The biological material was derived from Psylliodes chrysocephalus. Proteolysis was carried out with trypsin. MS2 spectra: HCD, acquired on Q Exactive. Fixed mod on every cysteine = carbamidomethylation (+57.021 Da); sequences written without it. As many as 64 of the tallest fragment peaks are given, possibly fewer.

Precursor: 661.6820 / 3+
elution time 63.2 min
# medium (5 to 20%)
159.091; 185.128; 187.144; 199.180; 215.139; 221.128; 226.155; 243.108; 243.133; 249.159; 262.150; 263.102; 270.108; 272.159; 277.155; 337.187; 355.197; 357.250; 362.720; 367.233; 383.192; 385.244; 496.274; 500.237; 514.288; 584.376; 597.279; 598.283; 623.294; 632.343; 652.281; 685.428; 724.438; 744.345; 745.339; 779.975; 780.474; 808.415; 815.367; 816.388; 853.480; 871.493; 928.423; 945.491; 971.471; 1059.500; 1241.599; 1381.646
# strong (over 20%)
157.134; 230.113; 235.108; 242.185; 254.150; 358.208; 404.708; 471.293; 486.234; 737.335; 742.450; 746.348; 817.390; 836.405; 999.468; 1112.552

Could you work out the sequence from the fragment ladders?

The precursor's neutral mass is 1982.024 Da, given m/z 661.6820 and charge 3+.

The y series is read from the C-terminus and starts from water plus a proton (19.018):
y2 230.113: +211.095 = a gap that fits N + P (order open)
y3 358.208: +128.095 = K
y4 471.293: +113.085 = L/I
y5 584.376: +113.083 = L/I
y6 685.428: +101.052 = T
y7 742.450: +57.022 = G
y8 871.493: +129.043 = E
Whole peptide (MH+) minus the last y ion: 1111.54 = a gap (residues unknown)

For the b series, read from the N-terminus and start from a proton (1.007):
b2 185.128: +184.121 = a gap that fits A + L/I (order open)
b4 486.234: +301.106 = a gap that fits D + W (order open)
b5 623.294: +137.060 = H
b6 737.335: +114.041 = N
b7 836.405: +99.070 = V
b8 999.468: +163.063 = Y
b9 1112.552: +113.084 = L/I
b10 1241.599: +129.047 = E

Sequence with mass gaps: [184.121 Da][301.106 Da]HNVYLEGTLLK[211.095 Da]. Each L may be isoleucine.

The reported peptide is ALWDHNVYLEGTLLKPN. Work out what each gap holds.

184.121 Da is AL, whose residues add up to 184.121.
301.106 Da is WD, whose residues add up to 301.106.
211.095 Da is PN, whose residues add up to 211.096.
The whole peptide comes to 1982.026 Da, against 1982.024 measured.

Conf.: 99%
Annotation:
ion	m/z
y2	230.11
b7	836.41
b8	999.47
y3	358.21
y4	471.29
b6	737.34
internal-GTL-H2O	254.15
y7	742.45
internal-LK	242.19
a2	157.13
b9	1112.55
b4	486.23
y5	584.38
internal-GTLL	385.24
imm. W	159.09
internal-TL	215.14
internal-GTL	272.16
y8	871.49
internal-LE	243.13
internal-YL-CO	249.16
y8-H2O	853.48
b2	185.13
y7-H2O	724.44
y7-H2O++	362.72
a7	808.42
internal-KP	226.16
internal-TL-CO	187.14
a8	971.47
b10	1241.60
y6	685.43
b5	623.29
internal-YL	277.16
b12-H2O	1381.65
b8++	500.24